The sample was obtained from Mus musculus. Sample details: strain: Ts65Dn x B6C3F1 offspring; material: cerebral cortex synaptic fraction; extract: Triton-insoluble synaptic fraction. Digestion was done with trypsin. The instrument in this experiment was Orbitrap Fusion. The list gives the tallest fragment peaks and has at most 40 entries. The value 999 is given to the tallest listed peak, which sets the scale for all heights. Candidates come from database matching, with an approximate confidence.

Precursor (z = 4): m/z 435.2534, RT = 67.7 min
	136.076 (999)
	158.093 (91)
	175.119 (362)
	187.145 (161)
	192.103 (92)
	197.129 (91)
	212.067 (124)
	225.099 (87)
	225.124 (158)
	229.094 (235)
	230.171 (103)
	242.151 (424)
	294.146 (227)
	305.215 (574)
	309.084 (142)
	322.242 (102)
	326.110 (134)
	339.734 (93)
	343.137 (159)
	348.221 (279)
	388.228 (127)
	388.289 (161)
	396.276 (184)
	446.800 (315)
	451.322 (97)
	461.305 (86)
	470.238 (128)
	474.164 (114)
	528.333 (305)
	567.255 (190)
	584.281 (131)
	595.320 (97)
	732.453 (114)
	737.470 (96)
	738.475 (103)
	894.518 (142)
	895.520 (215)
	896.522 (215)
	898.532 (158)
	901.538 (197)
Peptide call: LQNNNVYTIAK(+304.21)R
Confidence: 99%
Alternative assignments: none
Modified residues: a TMTpro tag on K11 | Calculated mass: 1736.9858 Da | Error: -0.8 ppm | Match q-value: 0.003 | Protein: AP-2 complex subunit beta (Ap2b1, Q9DBG3) | Residues: 868-879 | Taxon: Mus musculus
Assigned peaks:
	136.076 (999) <imm. Y>
	158.093 (91) <y1-NH3>
	175.119 (362) <y1>
	187.145 (161) <unknown>
	192.103 (92) <unknown>
	197.129 (91) <unknown>
	212.067 (124) <unknown>
	225.099 (87) <unknown>
	225.124 (158) <b2-NH3>
	229.094 (235) <internal NN>
	230.171 (103) <unknown>
	242.151 (424) <b2>
	294.146 (227) <unknown>
	305.215 (574) <intact tag>
	309.084 (142) <unknown>
	322.242 (102) <unknown>
	326.110 (134) <unknown>
	339.734 (93) <y3++>
	343.137 (159) <internal NNN>
	348.221 (279) <unknown>
	388.228 (127) <unknown>
	388.289 (161) <unknown>
	396.276 (184) <y4++>
	446.800 (315) <y5++>
	451.322 (97) <unknown>
	461.305 (86) <unknown>
	470.238 (128) <b4>
	474.164 (114) <unknown>
	528.333 (305) <y6++>
	567.255 (190) <b5-NH3>
	584.281 (131) <b5>
	595.320 (97) <unknown>
	732.453 (114) <unknown>
	737.470 (96) <unknown>
	738.475 (103) <unknown>
	894.518 (142) <unknown>
	895.520 (215) <unknown>
	896.522 (215) <unknown>
	898.532 (158) <unknown>
	901.538 (197) <unknown>